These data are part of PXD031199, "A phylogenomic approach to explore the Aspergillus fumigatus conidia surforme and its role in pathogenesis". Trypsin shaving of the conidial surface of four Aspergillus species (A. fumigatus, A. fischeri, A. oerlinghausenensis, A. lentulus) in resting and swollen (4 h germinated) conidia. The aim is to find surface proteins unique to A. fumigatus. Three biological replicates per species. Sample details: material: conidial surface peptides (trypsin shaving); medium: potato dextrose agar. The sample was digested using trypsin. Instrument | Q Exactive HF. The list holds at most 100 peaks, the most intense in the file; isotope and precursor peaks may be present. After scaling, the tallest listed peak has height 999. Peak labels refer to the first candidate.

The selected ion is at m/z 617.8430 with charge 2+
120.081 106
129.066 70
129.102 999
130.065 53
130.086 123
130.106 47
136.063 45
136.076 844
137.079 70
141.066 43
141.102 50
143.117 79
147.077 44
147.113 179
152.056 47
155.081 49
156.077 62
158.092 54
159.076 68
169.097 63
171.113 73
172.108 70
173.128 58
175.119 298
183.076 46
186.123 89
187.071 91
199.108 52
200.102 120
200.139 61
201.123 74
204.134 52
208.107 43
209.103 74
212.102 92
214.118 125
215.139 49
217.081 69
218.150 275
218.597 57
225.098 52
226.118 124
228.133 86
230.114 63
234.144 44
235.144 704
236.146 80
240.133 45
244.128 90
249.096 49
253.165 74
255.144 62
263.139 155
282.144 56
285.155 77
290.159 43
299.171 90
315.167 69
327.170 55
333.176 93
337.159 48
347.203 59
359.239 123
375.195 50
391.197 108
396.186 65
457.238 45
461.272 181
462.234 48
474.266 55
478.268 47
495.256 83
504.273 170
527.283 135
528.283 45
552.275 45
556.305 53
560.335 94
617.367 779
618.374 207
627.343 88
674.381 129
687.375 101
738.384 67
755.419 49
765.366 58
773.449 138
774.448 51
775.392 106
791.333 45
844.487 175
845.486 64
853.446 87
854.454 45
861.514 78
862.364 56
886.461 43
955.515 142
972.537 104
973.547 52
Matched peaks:
147.113: y1 +K
218.150: y2 +A
333.176: y3 +D
461.272: y4 +K
560.335: y5 +V
674.381: y6 +N
773.449: y7 +V
844.487: y8 +A
972.537: y9 +Q
263.139: b2 +YV
391.197: b3 +Q
462.234: b4 +A
129.102: y1-H2O
130.086: y1-NH3
200.139: y2-H2O
201.123: y2-NH3
315.167: y3-H2O
955.515: y9-NH3
478.268: y9-NH3++
235.144: a2
285.155: int AVN
299.171: int VQA
457.238: int NVKD
136.076: immonium Y
130.106: y1-H2O isotope
137.079: immonium Y isotope
236.146: a2 isotope
774.448: y7 isotope
845.486: y8 isotope
973.547: y9 isotope
Candidate sequences:
* YVQAVNVKDAK	99%
Mods: none
Theoretical neutral mass: 1233.6717 Da
Mass error: -0.2 ppm
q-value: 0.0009